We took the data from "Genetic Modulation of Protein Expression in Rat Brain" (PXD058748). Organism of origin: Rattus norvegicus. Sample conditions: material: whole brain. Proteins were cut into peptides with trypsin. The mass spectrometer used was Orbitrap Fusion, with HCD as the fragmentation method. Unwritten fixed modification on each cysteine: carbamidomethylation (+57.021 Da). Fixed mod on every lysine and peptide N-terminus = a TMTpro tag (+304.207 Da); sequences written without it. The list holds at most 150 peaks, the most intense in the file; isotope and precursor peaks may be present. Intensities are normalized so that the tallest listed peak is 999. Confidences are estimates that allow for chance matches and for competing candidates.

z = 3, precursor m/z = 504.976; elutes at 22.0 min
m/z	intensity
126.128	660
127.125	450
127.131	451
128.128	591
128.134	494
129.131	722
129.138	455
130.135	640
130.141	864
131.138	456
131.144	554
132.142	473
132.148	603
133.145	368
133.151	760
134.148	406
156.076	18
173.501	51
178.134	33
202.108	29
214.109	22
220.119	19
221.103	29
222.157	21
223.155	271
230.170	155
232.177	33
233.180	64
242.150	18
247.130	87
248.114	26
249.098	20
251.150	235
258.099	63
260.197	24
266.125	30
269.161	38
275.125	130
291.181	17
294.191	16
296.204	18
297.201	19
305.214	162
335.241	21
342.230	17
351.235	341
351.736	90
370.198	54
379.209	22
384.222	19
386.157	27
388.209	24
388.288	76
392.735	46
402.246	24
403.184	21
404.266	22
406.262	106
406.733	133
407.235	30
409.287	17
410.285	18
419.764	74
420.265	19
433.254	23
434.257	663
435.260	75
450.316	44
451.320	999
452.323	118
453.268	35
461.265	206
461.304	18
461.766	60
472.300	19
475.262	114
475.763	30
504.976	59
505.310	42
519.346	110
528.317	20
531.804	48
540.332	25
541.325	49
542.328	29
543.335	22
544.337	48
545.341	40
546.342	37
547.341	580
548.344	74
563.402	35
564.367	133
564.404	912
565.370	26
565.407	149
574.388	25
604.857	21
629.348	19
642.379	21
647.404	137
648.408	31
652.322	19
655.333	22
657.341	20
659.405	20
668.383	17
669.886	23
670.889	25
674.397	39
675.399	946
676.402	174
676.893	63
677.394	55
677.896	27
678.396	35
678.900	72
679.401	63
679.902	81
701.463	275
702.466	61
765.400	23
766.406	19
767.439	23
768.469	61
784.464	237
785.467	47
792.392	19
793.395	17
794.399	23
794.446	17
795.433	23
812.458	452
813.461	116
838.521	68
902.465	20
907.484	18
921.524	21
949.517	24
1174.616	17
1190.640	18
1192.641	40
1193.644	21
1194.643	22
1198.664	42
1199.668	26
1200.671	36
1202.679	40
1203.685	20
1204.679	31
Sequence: EIQHHLK (0.90); alternatively ELQHHLK (0.10)
I/L variants: identical fragment masses.
Mods: only the fixed ones | Elemental formula: C56[13C]14H115N15[15N]4O17 | Explained intensity: 85% | Cleavages seen: 6 of 6 | Order taken from the database: none
Marked peaks, assuming the first:
reporter: 126.128
reporter: 127.125
reporter: 127.131
reporter: 128.128
reporter: 128.134
reporter: 129.131
reporter: 129.138
reporter: 130.135
reporter: 130.141
reporter: 131.138
reporter: 131.144
reporter: 132.142
reporter: 132.148
reporter: 133.145
reporter: 133.151
reporter: 134.148
internal-HL-CO: 223.155
internal-IQ: 242.150
internal-HH-CO: 247.130
internal-HL: 251.150
internal-QH: 266.125
internal-HH: 275.125
cleaved tag: 305.214
y(3)^2+: 351.235
y(3)^2+ M+1: 351.736
internal-IQH: 379.209
internal-HHL: 388.209
internal-QHH: 403.184
a(1): 406.262
b(4)^2+: 406.733
b(4)^2+ M+1: 407.235
y(4)^2+: 419.764
y(4)^2+ M+1: 420.265
b(1): 434.257
b(1) M+1: 435.260
y(1): 451.320
y(1) M+1: 452.323
b(5)^2+: 475.262
b(5)^2+ M+1: 475.763
precursor^3+: 504.976
precursor^3+ M+1: 505.310
a(2): 519.346
b(6)^2+: 531.804
y(6)^2+: 540.332
b(2): 547.341
b(2) M+1: 548.344
y(2): 564.404
y(2) M+1: 565.407
a(3): 647.404
a(3) M+1: 648.408
b(3): 675.399
b(3) M+1: 676.402
y(3): 701.463
y(3) M+1: 702.466
a(4): 784.464
a(4) M+1: 785.467
b(4)-H2O: 794.446
b(4)-NH3: 795.433
b(4): 812.458
b(4) M+1: 813.461
y(4): 838.521
a(5): 921.524
b(5): 949.517